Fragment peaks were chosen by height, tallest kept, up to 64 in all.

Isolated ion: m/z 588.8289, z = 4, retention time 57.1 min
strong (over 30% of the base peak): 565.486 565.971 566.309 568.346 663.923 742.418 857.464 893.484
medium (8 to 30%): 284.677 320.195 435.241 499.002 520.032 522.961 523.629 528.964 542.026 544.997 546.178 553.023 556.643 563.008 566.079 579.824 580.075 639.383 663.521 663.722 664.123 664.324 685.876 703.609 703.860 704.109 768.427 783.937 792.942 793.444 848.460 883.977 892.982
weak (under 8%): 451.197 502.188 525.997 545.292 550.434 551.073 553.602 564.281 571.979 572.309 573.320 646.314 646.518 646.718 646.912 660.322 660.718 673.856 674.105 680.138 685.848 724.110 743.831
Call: ELRVAPEEHPVLLTEAPLNPK
P(correct): 80%
Other contenders: ELRVAPDEHPILLTEAPLNPK (confidence 10%)
Observed mass: 2351.286 Da
Peaks accounted for (first sequence):
568.346: y5
284.677: y5^2
639.383: y6 +A
320.195: y6^2
768.427: y7 +E
435.241: y8^2 +T
685.876: b12^2
742.418: b13^2 +L
792.942: b14^2 +T
528.964: b14^3
857.464: b15^2 +E
571.979: b15^3
892.982: b16^2 +A
783.937: b14-18^2
848.460: b15-18^2
883.977: b16-18^2
572.309: b15^3 isotope
793.444: b14^2 isotope
893.484: b16^2 isotope

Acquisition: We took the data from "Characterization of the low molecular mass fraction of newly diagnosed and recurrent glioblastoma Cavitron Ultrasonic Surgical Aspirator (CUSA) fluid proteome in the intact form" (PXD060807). Sample species: Homo sapiens. CUSA fluid centrifuged and pooled; 50 µg protein diluted in 0.1% formic acid and filtered through a 10 kDa FASP device; filtrate lyophilized and analysed undigested by nanoLC C18, Orbitrap Elite positive ESI, top-20 CID DDA. Recorded for this sample: material: CUSA fluid from 5-ALA positive periphery; clinical group: newly diagnosed glioblastoma; extract: <10 kDa filtrate, intact peptides (FASP); pooling: pooled across patients. The experiment did not involve protease digestion of the sample. Acquisition was done on LTQ Orbitrap Elite.